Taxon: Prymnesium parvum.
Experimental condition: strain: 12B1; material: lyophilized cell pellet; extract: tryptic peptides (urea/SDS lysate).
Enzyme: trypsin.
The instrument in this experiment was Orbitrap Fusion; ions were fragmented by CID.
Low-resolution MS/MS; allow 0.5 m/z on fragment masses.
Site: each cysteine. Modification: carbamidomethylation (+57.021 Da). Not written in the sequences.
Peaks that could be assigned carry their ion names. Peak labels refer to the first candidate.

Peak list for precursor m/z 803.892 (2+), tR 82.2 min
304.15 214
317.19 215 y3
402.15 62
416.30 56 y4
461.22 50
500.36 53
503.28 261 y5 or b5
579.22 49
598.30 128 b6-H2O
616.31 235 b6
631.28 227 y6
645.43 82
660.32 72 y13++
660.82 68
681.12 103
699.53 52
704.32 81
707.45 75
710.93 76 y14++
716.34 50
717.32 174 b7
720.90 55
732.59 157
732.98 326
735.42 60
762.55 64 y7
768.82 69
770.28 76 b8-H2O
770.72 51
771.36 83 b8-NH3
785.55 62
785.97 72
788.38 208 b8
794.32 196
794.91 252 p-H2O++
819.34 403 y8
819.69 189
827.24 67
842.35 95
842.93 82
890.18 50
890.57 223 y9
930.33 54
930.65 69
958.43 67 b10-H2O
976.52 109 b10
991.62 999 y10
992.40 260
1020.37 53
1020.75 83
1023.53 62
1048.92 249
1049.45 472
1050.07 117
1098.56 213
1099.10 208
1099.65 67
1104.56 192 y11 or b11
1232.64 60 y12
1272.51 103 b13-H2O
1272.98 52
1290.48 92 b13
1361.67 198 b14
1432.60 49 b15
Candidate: DATSQITAGMQSVAAR
How sure: firm
Mods: none
Monoisotopic mass: 1605.7781 Da
Bond coverage: 12 of 15
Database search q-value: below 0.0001
Source protein: Golgi apparatus membrane protein TVP23 homolog (AB1Y20_008780, A0AB34IUE5)
Location: 171-186
Taxon: Prymnesium parvum
Measured neutral mass: 1605.769 Da